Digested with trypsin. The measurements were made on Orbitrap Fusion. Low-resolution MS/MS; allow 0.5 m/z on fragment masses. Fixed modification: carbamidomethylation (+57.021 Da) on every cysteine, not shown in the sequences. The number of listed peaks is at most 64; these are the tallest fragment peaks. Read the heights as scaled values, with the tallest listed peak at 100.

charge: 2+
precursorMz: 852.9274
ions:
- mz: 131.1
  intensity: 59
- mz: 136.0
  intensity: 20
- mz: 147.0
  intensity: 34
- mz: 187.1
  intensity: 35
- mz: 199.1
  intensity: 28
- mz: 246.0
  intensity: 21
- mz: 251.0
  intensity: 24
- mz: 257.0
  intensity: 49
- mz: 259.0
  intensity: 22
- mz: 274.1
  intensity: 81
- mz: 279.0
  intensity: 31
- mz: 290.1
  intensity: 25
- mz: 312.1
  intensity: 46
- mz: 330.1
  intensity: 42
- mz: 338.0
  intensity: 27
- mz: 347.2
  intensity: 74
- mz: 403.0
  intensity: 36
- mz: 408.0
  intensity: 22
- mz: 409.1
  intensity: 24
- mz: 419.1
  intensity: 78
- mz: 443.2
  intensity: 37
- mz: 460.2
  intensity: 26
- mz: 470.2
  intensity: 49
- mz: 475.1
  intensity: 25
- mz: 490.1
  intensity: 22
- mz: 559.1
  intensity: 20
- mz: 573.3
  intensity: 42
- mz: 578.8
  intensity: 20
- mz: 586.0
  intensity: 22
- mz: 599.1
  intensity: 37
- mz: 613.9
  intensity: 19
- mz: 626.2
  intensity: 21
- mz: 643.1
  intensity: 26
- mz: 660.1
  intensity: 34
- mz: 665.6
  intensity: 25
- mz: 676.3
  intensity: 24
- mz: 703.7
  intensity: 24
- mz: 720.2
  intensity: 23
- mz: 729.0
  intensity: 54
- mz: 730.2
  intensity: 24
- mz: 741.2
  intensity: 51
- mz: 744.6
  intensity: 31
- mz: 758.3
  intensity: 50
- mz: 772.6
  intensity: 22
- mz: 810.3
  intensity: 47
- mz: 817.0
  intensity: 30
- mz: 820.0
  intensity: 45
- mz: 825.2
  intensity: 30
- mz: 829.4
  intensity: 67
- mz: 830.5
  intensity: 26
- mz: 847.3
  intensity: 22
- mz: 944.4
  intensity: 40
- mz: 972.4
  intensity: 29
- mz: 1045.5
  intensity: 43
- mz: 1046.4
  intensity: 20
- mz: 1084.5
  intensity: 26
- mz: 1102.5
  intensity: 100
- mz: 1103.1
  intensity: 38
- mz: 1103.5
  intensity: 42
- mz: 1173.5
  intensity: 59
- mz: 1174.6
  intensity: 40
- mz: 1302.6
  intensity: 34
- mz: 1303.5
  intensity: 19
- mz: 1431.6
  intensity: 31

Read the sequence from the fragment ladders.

The precursor ion at m/z 852.9274 carries charge 2+, so its neutral mass is 1703.840 Da.

From the C-terminus, the y series, with water plus one proton (19.018) as its origin:
y1 147.0: +128.0 = K/Q
y3 347.2: +200.2 = a gap (could be A + E, or L/I + S, or T + V, in either order)
y4 460.2: +113.0 = L/I
y5 573.3: +113.1 = L/I
y7 758.3: +185.0 = a gap (could be A + N, or G + K/Q, in either order)
y8 829.4: +71.1 = A
y9 944.4: +115.0 = D
y10 1045.5: +101.1 = T
y11 1102.5: +57.0 = G
y12 1173.5: +71.0 = A
y13 1302.6: +129.1 = E
y14 1431.6: +129.0 = E
The whole peptide (MH+) lies 273.2 above the last y ion, matching a gap (could be C(+57.02) + L/I, or S + W, in either order)

Beginning at a proton (1.007), read the b ions from the N-terminus:
b2 274.1: +273.1 = a gap (could be C(+57.02) + L/I, or S + W, in either order)
b3 403.0: +128.9 = E
b? 660.1: +257.1 = a gap (could be A + W, or C(+57.02) + P, or E + K/Q, or R + T, in either order)

Together the steps give [gap 273.1]EEAGTDA[gap 185.0]LL[gap 200.2](K/Q), with each open stretch written as its mass. Any L could be I.

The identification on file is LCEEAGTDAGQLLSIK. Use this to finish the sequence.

The gap of 273.1 is LC(cam), calculated 273.115.
The gap of 185.0 is GQ, calculated 185.080.
The gap of 200.2 is SI, calculated 200.116.
Calculated mass 1703.840 Da; observed 1703.840 Da.

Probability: 0.99
Explained peaks: 147.0 is y1, 347.2 is y3, 460.2 is y4, 573.3 is y5, 758.3 is y7, 829.4 is y8, 944.4 is y9, 1045.5 is y10, 1102.5 is y11, 1173.5 is y12, 1302.6 is y13, 1431.6 is y14, 274.1 is b2, 403.0 is b3, 660.1 is b6, 1084.5 is y11-H2O, 246.0 is a2, 830.5 is y8 iso1, 1046.4 is y10 iso1, 1174.6 is y12 iso1, 1303.5 is y13 iso1